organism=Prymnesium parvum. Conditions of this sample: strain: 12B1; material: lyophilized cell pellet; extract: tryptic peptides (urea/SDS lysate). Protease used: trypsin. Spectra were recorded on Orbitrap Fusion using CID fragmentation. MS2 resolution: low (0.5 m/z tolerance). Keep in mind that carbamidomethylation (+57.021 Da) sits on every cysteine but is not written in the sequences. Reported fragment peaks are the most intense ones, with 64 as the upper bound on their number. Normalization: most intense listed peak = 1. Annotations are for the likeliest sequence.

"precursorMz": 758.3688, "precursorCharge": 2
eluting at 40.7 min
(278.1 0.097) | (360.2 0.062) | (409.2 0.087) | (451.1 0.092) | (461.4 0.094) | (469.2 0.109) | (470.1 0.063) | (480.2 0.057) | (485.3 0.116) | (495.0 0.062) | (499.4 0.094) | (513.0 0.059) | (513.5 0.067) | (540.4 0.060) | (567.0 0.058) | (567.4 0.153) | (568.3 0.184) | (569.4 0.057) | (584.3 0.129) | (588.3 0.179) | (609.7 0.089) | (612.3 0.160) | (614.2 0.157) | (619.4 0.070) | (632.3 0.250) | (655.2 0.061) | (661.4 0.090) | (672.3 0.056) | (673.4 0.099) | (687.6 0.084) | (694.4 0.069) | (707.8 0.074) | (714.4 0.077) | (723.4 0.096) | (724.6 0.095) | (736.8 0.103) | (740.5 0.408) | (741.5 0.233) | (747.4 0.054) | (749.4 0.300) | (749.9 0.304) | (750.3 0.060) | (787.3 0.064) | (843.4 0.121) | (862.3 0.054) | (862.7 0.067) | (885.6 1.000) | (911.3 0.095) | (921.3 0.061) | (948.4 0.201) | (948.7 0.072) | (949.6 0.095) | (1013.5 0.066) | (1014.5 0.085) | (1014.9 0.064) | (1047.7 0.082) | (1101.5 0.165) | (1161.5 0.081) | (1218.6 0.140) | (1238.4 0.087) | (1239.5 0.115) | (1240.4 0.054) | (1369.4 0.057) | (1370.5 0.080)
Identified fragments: 360.2 (y(3)), 451.1 (b(6)-H2O), 461.4 (y(4)), 469.2 (b(6)), 540.4 (a(7)), 568.3 (b(7)), 569.4 (b(7) 13C), 609.7 (y(13)++), 655.2 (b(8)), 661.4 (y(6)), 707.8 (y(15)++), 749.4 (p-H2O++), 843.4 (y(8)-H2O), 948.4 (y(9)), 1047.7 (y(10)), 1161.5 (y(12)), 1218.6 (y(13))
Match: TPVGGGVSAEEATANR [0.99]
Mods: none; Molecular formula: C61H102N20O25; Error: -6.2 ppm; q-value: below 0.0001; Protein match: Hydroxyproline O-arabinosyltransferase-like domain-containing protein (AB1Y20_019780, A0AB34JV01); Protein positions: 526-541; Species: Prymnesium parvum; Observed mass: 1514.723 Da; Stretches of unproven order: P2-V3, A9-E10, E11-A12, A14-R16